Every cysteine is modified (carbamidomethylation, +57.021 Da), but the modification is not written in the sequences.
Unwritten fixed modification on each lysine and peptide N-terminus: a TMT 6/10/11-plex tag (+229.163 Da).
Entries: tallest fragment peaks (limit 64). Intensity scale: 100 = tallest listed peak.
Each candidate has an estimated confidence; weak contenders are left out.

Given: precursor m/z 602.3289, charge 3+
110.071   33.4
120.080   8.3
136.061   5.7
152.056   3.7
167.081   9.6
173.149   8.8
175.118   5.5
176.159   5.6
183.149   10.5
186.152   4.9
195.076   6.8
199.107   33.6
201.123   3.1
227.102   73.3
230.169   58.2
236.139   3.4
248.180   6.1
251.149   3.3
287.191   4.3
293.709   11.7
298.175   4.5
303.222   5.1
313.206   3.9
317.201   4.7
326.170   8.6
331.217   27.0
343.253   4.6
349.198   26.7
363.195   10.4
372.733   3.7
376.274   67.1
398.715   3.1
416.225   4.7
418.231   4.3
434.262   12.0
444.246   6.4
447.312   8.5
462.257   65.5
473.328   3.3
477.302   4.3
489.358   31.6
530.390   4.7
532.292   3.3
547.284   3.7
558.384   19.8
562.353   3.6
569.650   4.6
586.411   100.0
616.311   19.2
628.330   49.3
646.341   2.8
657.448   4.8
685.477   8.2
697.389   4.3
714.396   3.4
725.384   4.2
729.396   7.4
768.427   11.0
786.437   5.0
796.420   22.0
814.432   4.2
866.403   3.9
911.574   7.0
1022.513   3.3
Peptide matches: {"TMPS[Phospho]PAPEVPLK": "99%"}
Modifications: phosphorylation on S4 | Precursor error: +2.1 ppm | Protein match: Nuclear pore complex protein Nup98-Nup96 (NUP98, P52948) | Protein's organism: Homo sapiens | Neutral mass: 1803.965 Da | Peptide ends: one end was not made by the enzyme | Order not fixed by the main ion series: S4-A6, P7-E8
Peak annotations:
199.107 internal-PE-28
227.102 internal-PE
230.169 intact tag
293.709 y3(2+)
303.222 a1
326.170 internal-PEV
331.217 b1
376.274 y1
416.225 y9(3+)
434.262 a2
444.246 b2-18
462.257 b2
489.358 y2
586.411 y3
628.330 b4-98
685.477 y4
725.384 b5-98
796.420 b6-98
911.574 y6
1022.513 b8-98

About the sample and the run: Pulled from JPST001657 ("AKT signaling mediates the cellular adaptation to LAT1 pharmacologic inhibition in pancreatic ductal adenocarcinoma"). This one is from Homo sapiens. Digest: trypsin. Instrument | Q Exactive.